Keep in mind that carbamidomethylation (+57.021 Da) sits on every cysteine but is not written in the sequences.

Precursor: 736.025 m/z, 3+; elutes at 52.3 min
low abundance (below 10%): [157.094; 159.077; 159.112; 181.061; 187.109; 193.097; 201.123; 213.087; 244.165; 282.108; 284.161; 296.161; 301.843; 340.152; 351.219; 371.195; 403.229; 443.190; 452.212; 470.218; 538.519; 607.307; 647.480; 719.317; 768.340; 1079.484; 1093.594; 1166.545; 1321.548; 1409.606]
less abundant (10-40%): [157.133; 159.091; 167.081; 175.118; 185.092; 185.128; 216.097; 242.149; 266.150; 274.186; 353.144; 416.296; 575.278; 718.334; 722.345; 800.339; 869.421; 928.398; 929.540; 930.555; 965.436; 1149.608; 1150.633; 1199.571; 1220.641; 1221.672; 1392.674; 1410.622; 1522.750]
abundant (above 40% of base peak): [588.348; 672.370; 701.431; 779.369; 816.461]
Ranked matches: {"ADPSVSQEGDAGYIDIGDKLR": 0.90}
Chemical formula: C93H148N26O36
Matched intensity: 32%
Bonds covered: 9 of 20
Measured neutral mass: 2205.053 Da
Order taken from the database: A1-V5, S6-D10, G12-Y13, G17-D18, K19-L20
Marked peaks:
816.461,y7
701.431,y6
588.348,y5
266.150,PSV-H2O internal
175.118,y1
929.540,y8
1149.608,y10
416.296,y3
353.144,b4-H2O
1220.641,y11
452.212,b5-H2O
371.195,PSVS internal
159.077,a2
470.218,b5
351.219,y6^2
284.161,PSV internal

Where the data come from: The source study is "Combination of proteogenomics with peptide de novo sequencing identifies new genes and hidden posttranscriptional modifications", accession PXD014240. Sample: Sordaria macrospora. Sample details: strain: R19027 (wild type); genotype: wild type; genome: PRJNA391581; material: mycelium; time: 7 days; medium: BMM liquid medium; method: trypsin digestion, pH 8. Digestion was done with trypsin.